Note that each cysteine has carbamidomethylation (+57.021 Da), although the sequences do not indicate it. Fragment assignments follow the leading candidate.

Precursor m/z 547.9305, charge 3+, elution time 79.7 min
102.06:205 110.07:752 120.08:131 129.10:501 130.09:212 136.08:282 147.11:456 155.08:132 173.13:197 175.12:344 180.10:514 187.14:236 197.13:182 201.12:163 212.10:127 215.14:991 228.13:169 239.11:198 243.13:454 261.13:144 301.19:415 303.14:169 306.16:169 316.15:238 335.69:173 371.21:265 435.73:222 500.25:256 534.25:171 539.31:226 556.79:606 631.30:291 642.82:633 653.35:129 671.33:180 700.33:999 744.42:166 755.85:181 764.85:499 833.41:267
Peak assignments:
imm(E)	102.06
int. PG	155.08
y1	175.12
a2	215.14
b2	243.13
y7++	335.69
y8++	371.21
y9++	435.73
y10++	500.25
y11++	556.79
y13++	642.82
y7-NH3	653.35
y14++	700.33
y15-H2O++	755.85
y15++	764.85
Peptide matches:
  LEDGDIEEAPGAGGRR: 0.99
Formula: C66H108N22O27 | Bonds covered: 9 of 15 | Protein: FH1/FH2 domain-containing protein 1 (FHOD1, Q9Y613) | Observed mass: 1640.770 Da | Residues whose order the peaks leave open: G4-D5, P10-R15

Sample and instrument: Taxonomy: Homo sapiens. Conditions of this sample: material: cell line; strain: TYKNUCP. The protein sample was treated with trypsin for digestion. Precursor fragmentation: HCD.